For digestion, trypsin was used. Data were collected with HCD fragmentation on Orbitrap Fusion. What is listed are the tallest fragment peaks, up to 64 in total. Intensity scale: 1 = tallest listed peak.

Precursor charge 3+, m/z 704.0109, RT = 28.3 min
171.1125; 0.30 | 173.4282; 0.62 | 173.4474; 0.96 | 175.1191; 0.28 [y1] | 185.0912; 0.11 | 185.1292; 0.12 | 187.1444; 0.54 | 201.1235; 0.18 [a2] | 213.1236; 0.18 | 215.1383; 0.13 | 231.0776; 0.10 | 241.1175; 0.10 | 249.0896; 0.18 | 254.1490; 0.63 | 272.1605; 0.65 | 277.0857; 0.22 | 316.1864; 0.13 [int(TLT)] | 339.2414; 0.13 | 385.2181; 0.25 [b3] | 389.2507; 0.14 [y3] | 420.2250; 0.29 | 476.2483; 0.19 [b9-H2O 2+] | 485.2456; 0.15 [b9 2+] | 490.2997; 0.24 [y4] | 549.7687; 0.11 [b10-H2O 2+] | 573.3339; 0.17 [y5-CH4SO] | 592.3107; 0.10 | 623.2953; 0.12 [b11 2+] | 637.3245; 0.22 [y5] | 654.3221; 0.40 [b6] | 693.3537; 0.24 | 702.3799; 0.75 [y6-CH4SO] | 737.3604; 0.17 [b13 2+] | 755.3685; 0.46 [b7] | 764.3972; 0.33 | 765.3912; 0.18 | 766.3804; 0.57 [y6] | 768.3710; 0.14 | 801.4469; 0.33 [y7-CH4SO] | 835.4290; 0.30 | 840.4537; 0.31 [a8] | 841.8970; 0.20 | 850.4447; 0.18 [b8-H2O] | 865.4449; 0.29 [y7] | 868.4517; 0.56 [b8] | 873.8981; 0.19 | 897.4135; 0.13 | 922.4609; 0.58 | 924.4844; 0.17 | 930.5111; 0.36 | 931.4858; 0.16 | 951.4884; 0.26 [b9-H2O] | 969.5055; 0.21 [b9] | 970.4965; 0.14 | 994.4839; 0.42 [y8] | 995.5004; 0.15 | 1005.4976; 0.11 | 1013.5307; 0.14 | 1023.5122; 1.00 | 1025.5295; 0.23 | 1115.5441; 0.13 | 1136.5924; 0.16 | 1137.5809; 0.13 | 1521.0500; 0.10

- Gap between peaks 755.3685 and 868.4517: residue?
  Spacing 113.0832 -> leucine or isoleucine (L/I), residue mass 113.0841.

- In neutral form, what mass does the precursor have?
  The neutral mass is 2109.011 Da, from (m/z − 1.00728) × 3.

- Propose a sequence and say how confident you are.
  1) EVRPGDTLTM(+15.99)EVEM(+15.99)TTLR	near certain, 99%

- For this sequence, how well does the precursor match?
  With a calculated m/z of 704.0100, the error comes to +1.3 ppm.

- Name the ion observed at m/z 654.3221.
  For m/z 654.3221, the assignment is b6: the first 6 residues (EVRPGD), charge 1+.

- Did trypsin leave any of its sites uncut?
  No site was missed.